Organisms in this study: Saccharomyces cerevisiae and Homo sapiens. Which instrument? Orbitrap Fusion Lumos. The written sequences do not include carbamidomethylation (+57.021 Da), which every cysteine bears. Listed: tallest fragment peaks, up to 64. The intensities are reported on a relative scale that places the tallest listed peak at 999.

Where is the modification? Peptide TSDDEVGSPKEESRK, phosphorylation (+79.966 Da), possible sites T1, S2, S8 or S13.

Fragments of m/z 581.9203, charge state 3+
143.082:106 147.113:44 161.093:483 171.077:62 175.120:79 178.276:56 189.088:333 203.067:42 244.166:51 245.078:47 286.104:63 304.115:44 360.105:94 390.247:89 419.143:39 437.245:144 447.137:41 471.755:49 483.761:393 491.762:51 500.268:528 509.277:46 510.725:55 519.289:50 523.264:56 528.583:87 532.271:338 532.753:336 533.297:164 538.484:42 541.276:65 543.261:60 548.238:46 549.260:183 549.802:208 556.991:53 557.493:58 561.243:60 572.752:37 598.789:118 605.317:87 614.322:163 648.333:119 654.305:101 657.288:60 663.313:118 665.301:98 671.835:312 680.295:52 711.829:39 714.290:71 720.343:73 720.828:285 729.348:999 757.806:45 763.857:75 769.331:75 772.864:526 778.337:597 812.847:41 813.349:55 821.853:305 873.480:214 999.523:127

The modified residue is S8: TSDDEVGS[+79.9663]PKEESRK. A modification at S8 accounts for y7++ at 437.245, y5 at 648.333 and y7 at 873.480, whereas one at S13 does not. S8 fits b2 at 189.088, y12++ at 720.828 and y13++ at 778.337; the alternative, S2, fails to. The fragment evidence, b2 at 189.088, y13++ at 778.337 and y14++ at 821.853, agrees with S8 but not with T1.

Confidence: almost certain
Interpreted peaks:
m/z 147.113: y1
m/z 161.093: a2
m/z 171.077: b2-H2O
m/z 189.088: b2
m/z 203.067: internal SD
m/z 245.078: internal DE
m/z 286.104: b3-H2O
m/z 304.115: b3
m/z 360.105: internal DDE
m/z 390.247: y3
m/z 419.143: b4
m/z 437.245: y7++
m/z 447.137: internal SDDE
m/z 471.755: y8-H3PO4++
m/z 500.268: y9-H3PO4++
m/z 519.289: y4
m/z 548.238: y14+++
m/z 549.260: y9++
m/z 549.802: y10-H3PO4++
m/z 598.789: y10++
m/z 614.322: y11-H3PO4++
m/z 648.333: y5
m/z 654.305: y11-H2O++
m/z 663.313: y11++
m/z 671.835: y12-H3PO4++
m/z 720.828: y12++
m/z 729.348: y13-H3PO4++
m/z 769.331: y13-H2O++
m/z 772.864: y14-H3PO4++
m/z 778.337: y13++
m/z 812.847: y14-H2O++
m/z 813.349: y14-H2O++ isotope
m/z 821.853: y14++
m/z 873.480: y7
m/z 999.523: y9-H3PO4